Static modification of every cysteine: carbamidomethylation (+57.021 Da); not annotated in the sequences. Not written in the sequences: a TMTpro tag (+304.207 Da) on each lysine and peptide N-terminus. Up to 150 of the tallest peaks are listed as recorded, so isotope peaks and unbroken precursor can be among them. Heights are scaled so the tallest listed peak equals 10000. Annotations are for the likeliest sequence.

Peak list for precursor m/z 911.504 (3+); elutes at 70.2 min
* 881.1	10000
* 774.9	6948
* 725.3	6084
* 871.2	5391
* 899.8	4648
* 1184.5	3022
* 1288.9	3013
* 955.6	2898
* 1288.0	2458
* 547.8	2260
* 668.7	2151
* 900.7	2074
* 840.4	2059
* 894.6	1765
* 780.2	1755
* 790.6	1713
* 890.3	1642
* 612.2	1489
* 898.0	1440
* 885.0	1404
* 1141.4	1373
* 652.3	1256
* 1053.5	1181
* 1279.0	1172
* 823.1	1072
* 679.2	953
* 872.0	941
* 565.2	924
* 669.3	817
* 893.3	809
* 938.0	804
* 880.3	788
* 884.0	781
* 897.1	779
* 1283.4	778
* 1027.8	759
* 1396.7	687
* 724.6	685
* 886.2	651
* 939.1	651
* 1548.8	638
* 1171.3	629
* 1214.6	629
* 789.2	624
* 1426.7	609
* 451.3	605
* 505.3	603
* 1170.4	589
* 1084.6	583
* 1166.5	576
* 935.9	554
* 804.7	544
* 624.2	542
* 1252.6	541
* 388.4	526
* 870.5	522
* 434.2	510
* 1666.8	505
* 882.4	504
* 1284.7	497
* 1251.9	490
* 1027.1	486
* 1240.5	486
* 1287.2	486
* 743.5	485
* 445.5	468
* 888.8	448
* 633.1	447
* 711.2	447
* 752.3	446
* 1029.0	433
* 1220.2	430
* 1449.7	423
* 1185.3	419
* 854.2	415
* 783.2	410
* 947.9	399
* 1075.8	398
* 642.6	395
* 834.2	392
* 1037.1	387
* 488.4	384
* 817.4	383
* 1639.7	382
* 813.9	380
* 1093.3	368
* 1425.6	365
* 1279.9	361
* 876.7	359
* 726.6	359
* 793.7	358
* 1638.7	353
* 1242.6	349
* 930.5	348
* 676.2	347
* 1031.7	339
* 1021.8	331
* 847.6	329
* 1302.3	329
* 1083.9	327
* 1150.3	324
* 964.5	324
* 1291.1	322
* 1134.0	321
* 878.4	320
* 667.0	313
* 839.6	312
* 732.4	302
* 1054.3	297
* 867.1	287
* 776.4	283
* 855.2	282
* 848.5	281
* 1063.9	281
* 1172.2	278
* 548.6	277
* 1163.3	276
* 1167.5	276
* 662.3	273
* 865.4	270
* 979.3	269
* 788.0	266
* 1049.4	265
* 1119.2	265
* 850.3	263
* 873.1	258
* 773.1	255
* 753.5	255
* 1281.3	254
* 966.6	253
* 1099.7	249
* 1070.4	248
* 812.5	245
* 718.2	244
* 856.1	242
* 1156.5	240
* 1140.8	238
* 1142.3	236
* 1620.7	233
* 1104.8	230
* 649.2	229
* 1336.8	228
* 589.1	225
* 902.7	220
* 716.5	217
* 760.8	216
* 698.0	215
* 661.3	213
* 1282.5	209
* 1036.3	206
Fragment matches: 451.3 [y(1)] | 565.2 [y(2)] | 679.2 [y(3)] | 1184.5 [y(7)] | 1396.7 [y(9)] | 547.8 [b(4)++] | 612.2 [b(5)++] | 1336.8 [b(6)] | 669.3 [b(6)++] | 725.3 [b(7)++] | 774.9 [b(8)++] | 1141.4 [b(14)++] | 1185.3 [y(7) 13C]
Best candidate: KLEDEILVM[Oxidation]DDQNNK (prob. 99%)
Mods: oxidation on M9 | Elemental formula: C99[13C]21H201N23[15N]6O39S | Calculated mass: 2731.4884 Da | Share of listed intensity explained: 21% | Backbone bonds with an ion: 8 of 14 | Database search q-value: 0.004 | Protein: Myosin-11 (MYH11, P35749) | Residues: 982-996 | Neutral mass: 2731.490 Da | Order not shown by the fragments: K1-D4, M9-Q12

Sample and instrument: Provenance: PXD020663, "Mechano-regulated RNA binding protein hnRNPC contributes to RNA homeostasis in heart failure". Species sampled: Homo sapiens. The proteins were cleaved with trypsin. Precursors were fragmented using CID; instrument: Orbitrap Fusion Lumos. Fragment tolerance: 0.5 m/z.